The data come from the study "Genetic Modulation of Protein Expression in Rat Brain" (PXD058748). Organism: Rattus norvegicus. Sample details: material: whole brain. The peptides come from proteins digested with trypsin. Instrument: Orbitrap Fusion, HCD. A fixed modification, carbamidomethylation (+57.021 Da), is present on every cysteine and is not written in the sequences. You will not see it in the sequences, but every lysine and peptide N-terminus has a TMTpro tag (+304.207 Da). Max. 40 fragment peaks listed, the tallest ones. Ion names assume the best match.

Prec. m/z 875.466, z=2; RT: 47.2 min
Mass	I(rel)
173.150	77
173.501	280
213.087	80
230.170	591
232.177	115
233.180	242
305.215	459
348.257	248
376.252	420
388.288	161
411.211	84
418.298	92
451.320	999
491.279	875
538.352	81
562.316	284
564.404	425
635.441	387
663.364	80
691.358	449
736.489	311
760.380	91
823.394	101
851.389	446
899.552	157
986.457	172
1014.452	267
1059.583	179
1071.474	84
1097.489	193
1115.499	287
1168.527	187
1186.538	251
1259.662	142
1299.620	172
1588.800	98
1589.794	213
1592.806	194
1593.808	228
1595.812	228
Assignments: 451.320 (y1 +K); 564.404 (y2 +L); 635.441 (y3 +A); 736.489 (y4 +T); 899.552 (y5 +Y); 1059.583 (y6 +C); 1259.662 (y8 +AE); 376.252 (b1 +A); 491.279 (b2 +D); 562.316 (b3 +A); 691.358 (b4 +E); 851.389 (b5 +C); 1014.452 (b6 +Y); 1115.499 (b7 +T); 1186.538 (b8 +A); 1299.620 (b9 +L); 1097.489 (b7-H2O); 1168.527 (b8-H2O); 348.257 (a1); 663.364 (a4); 823.394 (a5); 986.457 (a6); 305.215 (whole tag)
Putative peptide: ADAECYTALK (firm)
Formula: C64[13C]14H126N14[15N]4O24S
Matched intensity: 72%
Protein: Erlin-2 (Erlin2, B5DEH2)
Order not fixed by the main ion series: none